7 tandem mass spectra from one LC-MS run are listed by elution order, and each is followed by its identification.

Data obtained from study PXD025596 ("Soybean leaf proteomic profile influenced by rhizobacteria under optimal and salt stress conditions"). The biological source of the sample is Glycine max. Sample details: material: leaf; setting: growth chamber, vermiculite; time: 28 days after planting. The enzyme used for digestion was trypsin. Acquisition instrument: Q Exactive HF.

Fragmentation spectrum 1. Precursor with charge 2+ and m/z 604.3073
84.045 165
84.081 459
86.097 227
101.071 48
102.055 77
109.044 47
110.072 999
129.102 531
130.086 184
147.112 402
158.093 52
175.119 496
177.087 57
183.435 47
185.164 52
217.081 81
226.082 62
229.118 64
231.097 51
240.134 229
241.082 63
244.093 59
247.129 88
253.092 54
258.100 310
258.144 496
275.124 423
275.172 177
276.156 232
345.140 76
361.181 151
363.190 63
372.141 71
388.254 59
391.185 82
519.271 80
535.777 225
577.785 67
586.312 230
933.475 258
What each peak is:
ion	m/z
y1	147.11
y2	276.16
y3	391.19
y4	519.27
y8	933.48
y9^2	535.78
b2	275.12
y1-18	129.10
y1-17	130.09
y2-18	258.14
b3-18	372.14
a2	247.13
internal HD	253.09
imm. E-18	84.05
imm. K-17	84.08
imm. E	102.06
imm. H	110.07
Possible sequences: {"HHDVTVKDEK": "99%"}
Formula: C51H82N16O18
Calculated monoisotopic mass: 1206.5993 Da
Explained intensity: 64%

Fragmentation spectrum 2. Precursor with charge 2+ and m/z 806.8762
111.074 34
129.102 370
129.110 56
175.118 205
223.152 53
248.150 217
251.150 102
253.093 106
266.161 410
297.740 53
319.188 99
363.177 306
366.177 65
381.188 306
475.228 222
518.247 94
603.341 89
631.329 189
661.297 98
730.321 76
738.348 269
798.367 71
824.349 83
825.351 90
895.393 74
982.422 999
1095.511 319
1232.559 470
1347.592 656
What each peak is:
ion	m/z
y1	175.12
y4	475.23
y6	661.30
y7	824.35
y8	895.39
y9	982.42
y10	1095.51
y11	1232.56
y12	1347.59
y13^2	738.35
b2	266.16
b3	381.19
b4	518.25
b5	631.33
b2-18	248.15
b3-18	363.18
precursor-17^2	798.37
internal HI	251.15
internal DH	253.09
internal DHI	366.18
Possible sequences: {"HKDHISAYGEGNER": "99%"}
Formula: C67H101N23O24
Calculated monoisotopic mass: 1611.7390 Da
Explained intensity: 85%

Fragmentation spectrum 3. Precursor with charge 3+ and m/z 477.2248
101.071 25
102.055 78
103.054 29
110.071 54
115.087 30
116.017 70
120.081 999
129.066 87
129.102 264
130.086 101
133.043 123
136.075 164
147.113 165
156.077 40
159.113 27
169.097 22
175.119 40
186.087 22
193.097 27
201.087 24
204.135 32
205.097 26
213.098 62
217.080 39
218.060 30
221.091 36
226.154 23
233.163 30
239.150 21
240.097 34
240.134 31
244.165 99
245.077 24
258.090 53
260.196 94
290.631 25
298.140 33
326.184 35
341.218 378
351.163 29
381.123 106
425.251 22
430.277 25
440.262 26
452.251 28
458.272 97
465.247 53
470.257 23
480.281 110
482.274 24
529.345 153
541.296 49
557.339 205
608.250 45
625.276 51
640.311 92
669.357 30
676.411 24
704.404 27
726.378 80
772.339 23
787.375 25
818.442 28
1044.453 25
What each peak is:
ion	m/z
y1	147.11
y2	260.20
y4	480.28
y5	640.31
y6	787.38
y8	1044.45
y1-18	129.10
y1-17	130.09
b2-18	240.10
b4-18	465.25
b5-18	625.28
b6-18	772.34
a1	102.06
internal GY-28	193.10
internal C[Carbamidomethyl]G	218.06
internal GY	221.09
internal KP	226.15
internal PC[Carbamidomethyl]	258.09
internal C[Carbamidomethyl]GY	381.12
imm. Q	101.07
imm. F	120.08
imm. C(cam)	133.04
imm. Y	136.08
Possible sequences: {"EQKPC[Carbamidomethyl]FC[Carbamidomethyl]GYLK": "99%"}
Formula: C63H96N16O18S2
Calculated monoisotopic mass: 1428.6530 Da
Explained intensity: 55%
Probably co-isolated: RLTSVFGGAAEPPK/3 at m/z 477.26, with y2 244.17, y3 341.22, b4 458.27, y4 470.26, y5 541.30, b5 557.34, y7 669.36, b6 704.40, y8 726.38

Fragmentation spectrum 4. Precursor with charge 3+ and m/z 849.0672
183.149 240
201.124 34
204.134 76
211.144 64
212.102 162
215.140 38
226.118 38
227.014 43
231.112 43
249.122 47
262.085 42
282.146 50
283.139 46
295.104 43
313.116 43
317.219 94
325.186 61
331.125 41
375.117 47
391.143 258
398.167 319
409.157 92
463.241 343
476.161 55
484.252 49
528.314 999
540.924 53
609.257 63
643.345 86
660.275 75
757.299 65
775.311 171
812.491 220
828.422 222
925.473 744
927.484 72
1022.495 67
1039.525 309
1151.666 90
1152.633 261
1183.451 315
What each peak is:
ion	m/z
y2	204.13
y3	317.22
y5	528.31
y6	643.35
y8	828.42
y9	925.47
y9^2	463.24
y10	1039.53
b2	249.12
b3	409.16
b11	1183.45
y10-17	1022.50
b2-18	231.11
b3-18	391.14
internal PI-28	183.15
internal PI	211.14
internal NP	212.10
internal TC[Carbamidomethyl]	262.09
internal PGQ	283.14
internal INP	325.19
internal GSDD	375.12
internal PGQD	398.17
Possible sequences: {"FTC[Carbamidomethyl]PTTTGSDDPIINPGQDPNLGK": "90%"}
Formula: C108H169N29O40S
Calculated monoisotopic mass: 2544.1802 Da
Explained intensity: 76%

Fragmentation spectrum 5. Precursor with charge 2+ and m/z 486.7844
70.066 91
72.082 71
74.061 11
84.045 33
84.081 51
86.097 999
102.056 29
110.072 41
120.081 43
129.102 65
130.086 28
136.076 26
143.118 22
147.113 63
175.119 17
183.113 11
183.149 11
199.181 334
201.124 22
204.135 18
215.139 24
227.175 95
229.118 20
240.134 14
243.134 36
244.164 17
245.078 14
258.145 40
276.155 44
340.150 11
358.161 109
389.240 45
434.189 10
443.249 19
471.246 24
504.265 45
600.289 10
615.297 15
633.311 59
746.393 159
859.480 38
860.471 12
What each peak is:
ion	m/z
y1	147.11
y2	276.16
y3	389.24
y4	504.27
y5	633.31
y6	746.39
y7	859.48
b2	227.18
y1-18	129.10
y1-17	130.09
y2-18	258.15
y5-18	615.30
a2	199.18
internal DL-28	201.12
internal LE-28	215.14
internal DL	229.12
internal LE	243.13
internal ED	245.08
internal LED-18	340.15
internal LED	358.16
internal LLED	471.25
imm. E-18	84.05
imm. K-17	84.08
imm. L/I	86.10
imm. E	102.06
Possible sequences: {"LLLEDLEK": "98%"}
Formula: C44H77N9O15
Calculated monoisotopic mass: 971.5539 Da
Explained intensity: 84%

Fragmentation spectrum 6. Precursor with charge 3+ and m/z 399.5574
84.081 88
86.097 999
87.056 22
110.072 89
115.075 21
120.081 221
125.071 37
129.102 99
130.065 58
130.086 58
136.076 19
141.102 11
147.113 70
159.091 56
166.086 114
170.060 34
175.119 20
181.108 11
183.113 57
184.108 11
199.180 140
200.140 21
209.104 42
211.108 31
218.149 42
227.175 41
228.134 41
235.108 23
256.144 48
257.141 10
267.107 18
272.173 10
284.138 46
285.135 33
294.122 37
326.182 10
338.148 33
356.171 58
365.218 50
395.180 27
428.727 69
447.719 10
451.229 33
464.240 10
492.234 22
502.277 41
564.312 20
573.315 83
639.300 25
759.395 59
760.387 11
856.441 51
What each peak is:
ion	m/z
y1	147.11
y2	218.15
y3	365.22
y3^2	183.11
y4	502.28
y5	573.32
y6	759.40
y7	856.44
y7^2	428.73
b2	227.18
y1-18	129.10
y1-17	130.09
y2-18	200.14
a2	199.18
internal AH-28	181.11
internal AH	209.10
internal LN	228.13
internal PW-28	256.14
internal HF-28	257.14
internal PW	284.14
internal HF	285.14
internal AHF	356.17
internal WAH	395.18
internal PWAH	492.23
internal PWAHF	639.30
imm. K-17	84.08
imm. L/I	86.10
imm. N	87.06
imm. H	110.07
imm. F	120.08
imm. W	159.09
Possible sequences: {"ILNPWAHFAK": "99%"}
Formula: C59H85N15O12
Calculated monoisotopic mass: 1195.6502 Da
Explained intensity: 83%

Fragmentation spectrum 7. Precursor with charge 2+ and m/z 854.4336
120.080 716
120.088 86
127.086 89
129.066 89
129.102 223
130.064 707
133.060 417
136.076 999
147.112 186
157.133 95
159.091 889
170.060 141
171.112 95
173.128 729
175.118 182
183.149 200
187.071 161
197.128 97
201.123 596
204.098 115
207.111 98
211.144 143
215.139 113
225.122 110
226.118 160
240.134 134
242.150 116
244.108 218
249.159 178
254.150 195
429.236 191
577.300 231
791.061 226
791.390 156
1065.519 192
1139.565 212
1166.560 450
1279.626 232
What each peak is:
ion	m/z
y1	147.11
y5	577.30
y9	1065.52
y10	1166.56
y11	1279.63
b2	201.12
b4	429.24
y1-18	129.10
a2	173.13
Possible sequences: {"SLLDLTC[Carbamidomethyl]QTVADMIK": "90%"}
Formula: C72H126N18O25S2
Calculated monoisotopic mass: 1706.8583 Da
Explained intensity: 30%